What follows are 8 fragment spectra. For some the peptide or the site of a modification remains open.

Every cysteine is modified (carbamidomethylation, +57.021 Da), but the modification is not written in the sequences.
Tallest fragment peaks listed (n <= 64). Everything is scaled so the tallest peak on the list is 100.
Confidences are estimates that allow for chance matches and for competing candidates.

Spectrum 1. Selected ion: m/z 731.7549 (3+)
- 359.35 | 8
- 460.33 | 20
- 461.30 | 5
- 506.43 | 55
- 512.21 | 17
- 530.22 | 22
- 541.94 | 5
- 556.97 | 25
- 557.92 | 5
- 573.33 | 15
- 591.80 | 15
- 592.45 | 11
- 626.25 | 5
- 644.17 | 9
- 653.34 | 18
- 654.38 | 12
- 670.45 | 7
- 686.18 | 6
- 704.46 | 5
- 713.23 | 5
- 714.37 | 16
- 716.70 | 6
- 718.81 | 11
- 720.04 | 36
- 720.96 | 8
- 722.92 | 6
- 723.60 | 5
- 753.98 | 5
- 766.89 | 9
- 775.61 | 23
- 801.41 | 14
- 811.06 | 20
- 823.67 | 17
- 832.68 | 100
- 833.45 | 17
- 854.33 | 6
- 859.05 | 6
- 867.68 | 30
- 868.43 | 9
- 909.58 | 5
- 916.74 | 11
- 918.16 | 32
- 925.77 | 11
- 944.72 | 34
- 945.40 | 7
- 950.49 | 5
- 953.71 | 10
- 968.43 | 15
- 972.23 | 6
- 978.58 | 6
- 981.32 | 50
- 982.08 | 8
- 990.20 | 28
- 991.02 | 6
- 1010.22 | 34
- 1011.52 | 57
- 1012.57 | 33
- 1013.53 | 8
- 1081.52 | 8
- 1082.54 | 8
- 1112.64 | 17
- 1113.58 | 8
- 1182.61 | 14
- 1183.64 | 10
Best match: TLESVNPLGGLTPLDILTAIR
ID confidence: 0.99
Elemental formula: C98H169N25O31
Protein: dynamin GTPase (CGI_10003697, K1QY12)
Peak labels:
mz,ion
460.33,y4
573.33,y5
801.41,y7
1011.52,y9
506.43,y9++
1112.64,y10
556.97,y10++
670.45,y13++
775.61,y15++
832.68,y16++
925.77,y18++
990.20,y19++
530.22,b5
644.17,b6
854.33,b8
968.43,b10
1081.52,b11
1182.61,b12
591.80,b12++
811.06,b16++
867.68,b17++
918.16,b18++
953.71,b19++
1010.22,b20++
512.21,b5-H2O
626.25,b6-H2O
950.49,b10-H2O
944.72,b19-H2O++
461.30,y4 M+1
1012.57,y9 M+1
1113.58,y10 M+1
1183.64,b12 M+1

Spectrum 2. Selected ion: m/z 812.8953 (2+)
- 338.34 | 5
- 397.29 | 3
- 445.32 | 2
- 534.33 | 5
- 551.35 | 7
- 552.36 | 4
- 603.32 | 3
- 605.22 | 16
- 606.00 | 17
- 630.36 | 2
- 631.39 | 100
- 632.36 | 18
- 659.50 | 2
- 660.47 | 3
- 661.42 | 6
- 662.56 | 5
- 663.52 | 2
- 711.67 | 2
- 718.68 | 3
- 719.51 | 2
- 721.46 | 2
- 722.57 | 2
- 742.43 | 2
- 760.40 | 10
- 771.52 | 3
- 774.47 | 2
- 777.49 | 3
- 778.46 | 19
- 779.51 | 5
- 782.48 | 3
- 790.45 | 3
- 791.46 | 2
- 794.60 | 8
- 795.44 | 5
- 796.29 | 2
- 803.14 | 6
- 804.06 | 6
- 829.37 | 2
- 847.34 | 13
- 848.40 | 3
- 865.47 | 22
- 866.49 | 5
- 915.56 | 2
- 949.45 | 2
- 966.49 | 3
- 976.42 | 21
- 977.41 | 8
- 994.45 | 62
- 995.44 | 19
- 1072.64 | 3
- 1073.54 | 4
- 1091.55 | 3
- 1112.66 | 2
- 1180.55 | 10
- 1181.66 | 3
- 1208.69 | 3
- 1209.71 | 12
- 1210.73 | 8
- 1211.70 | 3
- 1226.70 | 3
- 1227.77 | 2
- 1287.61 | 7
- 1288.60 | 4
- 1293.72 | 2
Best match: AMELWESFPPVYR
ID confidence: 0.99
Elemental formula: C77H109N17O20S
Protein: Kynurenine 3-monooxygenase (KMO, K1Q2T3)
Peak labels:
mz,ion
338.34,y2
534.33,y4
631.39,y5
778.46,y6
865.47,y7
1180.55,y9
1293.72,y10
777.49,y12++
445.32,b4
760.40,b6
847.34,b7
1091.55,b9
1287.61,b11
742.43,b6-H2O
829.37,b7-H2O
976.42,b8-H2O
1073.54,b9-H2O
603.32,a5
966.49,a8
994.45,y8 or b8
632.36,y5 M+1
779.51,y6 M+1
866.49,y7 M+1
977.41,b8-H2O M+1
1181.66,y9 M+1
1288.60,b11 M+1

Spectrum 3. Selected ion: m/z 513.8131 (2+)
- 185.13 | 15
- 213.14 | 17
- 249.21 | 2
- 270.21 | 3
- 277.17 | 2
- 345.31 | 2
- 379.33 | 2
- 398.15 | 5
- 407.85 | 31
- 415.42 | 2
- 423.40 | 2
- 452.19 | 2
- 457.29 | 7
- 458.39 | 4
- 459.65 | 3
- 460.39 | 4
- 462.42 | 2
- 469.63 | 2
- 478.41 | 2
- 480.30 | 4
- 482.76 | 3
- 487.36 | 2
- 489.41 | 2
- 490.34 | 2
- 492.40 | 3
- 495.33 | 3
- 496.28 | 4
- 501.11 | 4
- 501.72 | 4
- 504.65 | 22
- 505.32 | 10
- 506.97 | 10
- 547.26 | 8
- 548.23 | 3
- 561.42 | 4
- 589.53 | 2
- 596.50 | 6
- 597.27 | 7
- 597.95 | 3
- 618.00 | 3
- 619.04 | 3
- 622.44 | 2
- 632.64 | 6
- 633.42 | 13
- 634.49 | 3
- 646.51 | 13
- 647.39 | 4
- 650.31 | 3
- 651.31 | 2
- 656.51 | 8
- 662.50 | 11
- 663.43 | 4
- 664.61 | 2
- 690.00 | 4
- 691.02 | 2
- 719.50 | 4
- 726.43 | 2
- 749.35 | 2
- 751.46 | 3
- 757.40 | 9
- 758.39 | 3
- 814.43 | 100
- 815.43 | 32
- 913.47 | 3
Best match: LVGPLGELTK
ID confidence: 0.99
Elemental formula: C47H83N11O14
Peak labels:
mz,ion
547.26,y5
757.40,y7
814.43,y8
407.85,y8++
913.47,y9
213.14,b2
270.21,b3
480.30,b5
185.13,a2
751.46,a8
504.65,parent-H2O++
548.23,y5 M+1
758.39,y7 M+1
815.43,y8 M+1

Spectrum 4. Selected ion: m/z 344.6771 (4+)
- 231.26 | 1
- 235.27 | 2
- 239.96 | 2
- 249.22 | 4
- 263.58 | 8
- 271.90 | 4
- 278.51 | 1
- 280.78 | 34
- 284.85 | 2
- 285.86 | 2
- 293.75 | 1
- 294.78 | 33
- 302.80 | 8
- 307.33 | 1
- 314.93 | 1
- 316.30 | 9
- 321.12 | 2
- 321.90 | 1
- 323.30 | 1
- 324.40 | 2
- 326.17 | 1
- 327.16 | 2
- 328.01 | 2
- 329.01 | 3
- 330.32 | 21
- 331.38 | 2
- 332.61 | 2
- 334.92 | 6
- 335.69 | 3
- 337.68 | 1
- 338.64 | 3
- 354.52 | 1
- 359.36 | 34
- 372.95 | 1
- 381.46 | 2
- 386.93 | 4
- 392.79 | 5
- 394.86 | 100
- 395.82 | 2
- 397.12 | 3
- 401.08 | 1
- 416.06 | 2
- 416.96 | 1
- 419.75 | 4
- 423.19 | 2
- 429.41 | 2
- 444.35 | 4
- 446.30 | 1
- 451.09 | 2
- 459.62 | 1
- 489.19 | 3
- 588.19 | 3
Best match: GRDCVAIASDRR
ID confidence: 0.99
Elemental formula: C53H94N22O19S
Peak labels:
mz,ion
302.80,y5++
359.36,y6++
394.86,y7++
263.58,y7+++
444.35,y8++
329.01,b3
489.19,b4
588.19,b5
294.78,b5++
330.32,b6++

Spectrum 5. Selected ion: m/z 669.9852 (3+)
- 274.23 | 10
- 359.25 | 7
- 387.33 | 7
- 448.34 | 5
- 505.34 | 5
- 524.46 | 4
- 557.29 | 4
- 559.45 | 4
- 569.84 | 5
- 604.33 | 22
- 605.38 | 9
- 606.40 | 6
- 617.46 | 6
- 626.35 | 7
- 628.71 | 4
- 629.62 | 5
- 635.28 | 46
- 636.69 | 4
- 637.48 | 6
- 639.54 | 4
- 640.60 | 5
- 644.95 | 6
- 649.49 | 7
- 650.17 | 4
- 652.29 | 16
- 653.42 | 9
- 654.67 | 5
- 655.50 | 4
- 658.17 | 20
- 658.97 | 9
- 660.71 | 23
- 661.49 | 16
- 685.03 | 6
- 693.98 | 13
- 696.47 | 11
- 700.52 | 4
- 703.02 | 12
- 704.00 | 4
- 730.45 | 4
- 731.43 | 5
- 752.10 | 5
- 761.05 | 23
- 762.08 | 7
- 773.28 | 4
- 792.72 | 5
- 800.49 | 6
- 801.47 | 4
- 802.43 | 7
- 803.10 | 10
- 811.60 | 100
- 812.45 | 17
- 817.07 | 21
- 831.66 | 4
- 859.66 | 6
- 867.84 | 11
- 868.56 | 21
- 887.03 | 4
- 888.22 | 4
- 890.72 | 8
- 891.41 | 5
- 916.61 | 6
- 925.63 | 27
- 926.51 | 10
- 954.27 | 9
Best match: TGDITENTERDTAGVTEAK
ID confidence: 0.99
Elemental formula: C80H134N24O36
Peak labels:
mz,ion
448.34,y4
604.33,y6
891.41,y9
524.46,y10++
639.54,y12++
696.47,y13++
761.05,y14++
811.60,y15++
867.84,y16++
925.63,y17++
954.27,y18++
387.33,b4
559.45,b10++
703.02,b13++
693.98,b13-H2O++
274.23,b3 or y5++
605.38,y6 M+1

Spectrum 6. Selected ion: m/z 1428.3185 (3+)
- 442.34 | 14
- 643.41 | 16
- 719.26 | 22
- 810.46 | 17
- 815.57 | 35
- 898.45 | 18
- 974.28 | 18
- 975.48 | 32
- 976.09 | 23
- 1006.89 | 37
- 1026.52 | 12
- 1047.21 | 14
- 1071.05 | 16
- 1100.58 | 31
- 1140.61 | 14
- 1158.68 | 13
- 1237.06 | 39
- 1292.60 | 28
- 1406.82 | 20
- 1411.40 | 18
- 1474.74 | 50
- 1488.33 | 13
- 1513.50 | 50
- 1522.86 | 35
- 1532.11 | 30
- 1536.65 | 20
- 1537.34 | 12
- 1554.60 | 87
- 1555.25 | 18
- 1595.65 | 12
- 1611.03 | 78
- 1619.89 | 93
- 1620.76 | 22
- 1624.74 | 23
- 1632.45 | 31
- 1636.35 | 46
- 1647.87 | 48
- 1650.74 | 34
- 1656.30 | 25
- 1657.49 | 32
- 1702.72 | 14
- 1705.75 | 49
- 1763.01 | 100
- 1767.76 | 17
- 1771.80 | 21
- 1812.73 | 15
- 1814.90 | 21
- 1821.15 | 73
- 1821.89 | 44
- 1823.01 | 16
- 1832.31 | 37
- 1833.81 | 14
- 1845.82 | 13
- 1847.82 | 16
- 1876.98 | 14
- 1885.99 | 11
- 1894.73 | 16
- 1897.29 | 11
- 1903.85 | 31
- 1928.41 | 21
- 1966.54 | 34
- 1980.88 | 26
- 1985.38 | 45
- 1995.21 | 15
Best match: NNMTGAENYNLYDSIDDEVLQAYNEFTLATMVYYGLK
ID confidence: 0.60
Peak labels:
mz,ion
643.41,y5
974.28,y8
1158.68,y10
1406.82,y12
1812.73,y15
1292.60,y22++
1847.82,y31++
1619.89,b28++
1705.75,b30++
1821.15,b32++
1140.61,y10-H2O
1071.05,b19-H2O++
1611.03,b28-H2O++

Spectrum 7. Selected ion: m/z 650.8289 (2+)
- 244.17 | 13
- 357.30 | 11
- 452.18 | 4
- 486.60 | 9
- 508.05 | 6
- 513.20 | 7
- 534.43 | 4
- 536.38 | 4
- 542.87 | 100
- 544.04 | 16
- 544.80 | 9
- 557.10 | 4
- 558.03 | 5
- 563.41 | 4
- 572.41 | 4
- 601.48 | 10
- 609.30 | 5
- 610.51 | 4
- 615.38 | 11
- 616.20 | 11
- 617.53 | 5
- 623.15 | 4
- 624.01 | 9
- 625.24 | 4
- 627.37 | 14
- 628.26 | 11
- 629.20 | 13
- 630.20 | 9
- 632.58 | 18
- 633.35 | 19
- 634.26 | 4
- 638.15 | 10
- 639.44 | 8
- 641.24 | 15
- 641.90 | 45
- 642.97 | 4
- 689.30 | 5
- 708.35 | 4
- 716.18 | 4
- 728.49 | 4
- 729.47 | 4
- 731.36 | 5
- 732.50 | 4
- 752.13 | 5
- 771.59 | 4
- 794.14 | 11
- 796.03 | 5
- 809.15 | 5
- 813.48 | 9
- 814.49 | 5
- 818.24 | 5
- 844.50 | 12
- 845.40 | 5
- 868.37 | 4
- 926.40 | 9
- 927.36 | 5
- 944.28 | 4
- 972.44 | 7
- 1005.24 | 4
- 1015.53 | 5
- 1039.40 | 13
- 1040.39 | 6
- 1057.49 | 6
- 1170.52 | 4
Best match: ESPSSWNGVLPK
ID confidence: 0.99
Elemental formula: C58H89N15O19
Peak labels:
mz,ion
244.17,y2
357.30,y3
513.20,y5
627.37,y6
813.48,y7
542.87,y10++
944.28,b9
1057.49,b10
926.40,b9-H2O
1039.40,b10-H2O
641.90,parent-H2O++
814.49,y7 M+1

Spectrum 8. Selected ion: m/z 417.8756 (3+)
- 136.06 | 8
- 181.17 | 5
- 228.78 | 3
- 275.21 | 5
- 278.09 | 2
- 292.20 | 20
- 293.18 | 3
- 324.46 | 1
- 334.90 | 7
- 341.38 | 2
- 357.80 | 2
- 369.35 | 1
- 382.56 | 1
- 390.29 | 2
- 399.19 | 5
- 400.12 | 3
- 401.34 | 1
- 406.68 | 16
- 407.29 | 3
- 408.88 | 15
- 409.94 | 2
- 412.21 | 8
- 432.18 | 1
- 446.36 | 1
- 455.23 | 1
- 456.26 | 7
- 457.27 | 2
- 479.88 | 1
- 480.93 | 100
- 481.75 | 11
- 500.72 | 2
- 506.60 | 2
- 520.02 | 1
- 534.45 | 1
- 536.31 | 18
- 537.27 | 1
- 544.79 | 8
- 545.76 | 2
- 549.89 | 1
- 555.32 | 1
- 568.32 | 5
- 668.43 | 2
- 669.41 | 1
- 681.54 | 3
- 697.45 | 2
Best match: YQYELVSHGR
ID confidence: 0.99
Elemental formula: C56H82N16O17
Peak labels:
mz,ion
456.26,y4
668.43,y6
334.90,y6++
480.93,y8++
544.79,y9++
292.20,b2
275.21,b2-NH3
412.21,parent-H2O+++
136.06,immonium Y
457.27,y4 M+1

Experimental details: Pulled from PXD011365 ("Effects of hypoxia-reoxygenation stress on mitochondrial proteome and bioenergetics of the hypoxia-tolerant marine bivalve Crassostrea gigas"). The origin of the sample is Magallana gigas. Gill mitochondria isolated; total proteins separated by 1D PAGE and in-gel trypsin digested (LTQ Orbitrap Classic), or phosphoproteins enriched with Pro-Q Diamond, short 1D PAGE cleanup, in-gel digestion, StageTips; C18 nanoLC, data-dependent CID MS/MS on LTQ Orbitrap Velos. Digestion: trypsin. MS2 resolution: low (0.5 m/z tolerance).